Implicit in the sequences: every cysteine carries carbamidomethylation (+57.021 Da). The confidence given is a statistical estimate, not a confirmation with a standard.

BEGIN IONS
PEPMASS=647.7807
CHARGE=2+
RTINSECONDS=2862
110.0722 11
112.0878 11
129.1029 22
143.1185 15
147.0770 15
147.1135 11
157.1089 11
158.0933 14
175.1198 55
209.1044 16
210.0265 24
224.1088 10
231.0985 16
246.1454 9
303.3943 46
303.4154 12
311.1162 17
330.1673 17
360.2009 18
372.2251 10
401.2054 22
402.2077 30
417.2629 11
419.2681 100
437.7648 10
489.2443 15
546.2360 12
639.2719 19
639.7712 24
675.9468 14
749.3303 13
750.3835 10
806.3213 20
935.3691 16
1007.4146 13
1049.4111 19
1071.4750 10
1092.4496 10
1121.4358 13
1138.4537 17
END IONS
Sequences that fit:
1) RMEEMEENAR: confident, 99%
Mods: none
Chemical formula: C49H83N17O20S2
Precursor error: +2.1 ppm
Protein match: Mitochondrial import inner membrane translocase subunit Tim10B (Tim9b, Q9Y0V3)
Observed mass: 1293.547 Da
Explained peaks:
175.1198  y1
360.2009  y3
489.2443  y4
749.3303  y6
1007.4146  y8
1138.4537  y9
546.2360  b4
806.3213  b6
935.3691  b7
1049.4111  b8
157.1089  y1-H2O
158.0933  y1-NH3
1121.4358  y9-NH3
639.2719  p-NH3(2+)
112.0878  Imm-R-NH3
639.7712  p-NH3(2+) M+1

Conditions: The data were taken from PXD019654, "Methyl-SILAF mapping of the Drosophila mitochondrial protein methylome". The sample was obtained from Drosophila melanogaster. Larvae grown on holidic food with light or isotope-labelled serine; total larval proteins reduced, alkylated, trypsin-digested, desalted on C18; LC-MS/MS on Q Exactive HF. Protease used: trypsin. The data were collected using HCD fragmentation.